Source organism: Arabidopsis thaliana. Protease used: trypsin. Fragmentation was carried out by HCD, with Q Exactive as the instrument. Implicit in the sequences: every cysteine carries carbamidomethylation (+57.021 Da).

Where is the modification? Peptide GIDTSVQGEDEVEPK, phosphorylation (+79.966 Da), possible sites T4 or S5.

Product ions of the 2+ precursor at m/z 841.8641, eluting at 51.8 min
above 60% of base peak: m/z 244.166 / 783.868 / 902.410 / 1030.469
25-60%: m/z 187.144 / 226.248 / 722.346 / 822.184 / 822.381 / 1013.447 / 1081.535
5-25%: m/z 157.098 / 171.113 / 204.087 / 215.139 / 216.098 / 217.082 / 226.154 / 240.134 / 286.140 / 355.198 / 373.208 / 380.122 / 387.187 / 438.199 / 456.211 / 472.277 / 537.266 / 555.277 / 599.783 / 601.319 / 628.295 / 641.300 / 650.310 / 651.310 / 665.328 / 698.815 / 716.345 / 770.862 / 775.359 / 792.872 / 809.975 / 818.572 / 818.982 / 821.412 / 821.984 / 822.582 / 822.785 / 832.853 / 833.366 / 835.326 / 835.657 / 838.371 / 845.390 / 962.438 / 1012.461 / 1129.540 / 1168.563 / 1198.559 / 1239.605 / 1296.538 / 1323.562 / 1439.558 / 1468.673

Take b4 at 387.187 and y11 at 1296.538: this evidence fits S5 and not T4. S5 is the site: GIDTS[+79.9663]VQGEDEVEPK.

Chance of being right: 0.99
Fragment ions:
- b2, 171.113
- DT internal, 217.082
- y2-H2O, 226.154
- y2, 244.166
- b3, 286.140
- y3-H2O, 355.198
- y3, 373.208
- b4, 387.187
- b5-H3PO4, 456.211
- y4, 472.277
- b6-H3PO4, 555.277
- y11-H3PO4(2+), 599.783
- y5, 601.319
- y12-H3PO4(2+), 650.310
- y6, 716.345
- p-H3PO4(2+), 792.872
- p-H2O(2+), 832.853
- y7, 845.390
- y8, 902.410
- y9-H2O, 1012.461
- y9-NH3, 1013.447
- y9, 1030.469
- y10, 1129.540
- y11-H3PO4, 1198.559
- y11, 1296.538
- b13, 1439.558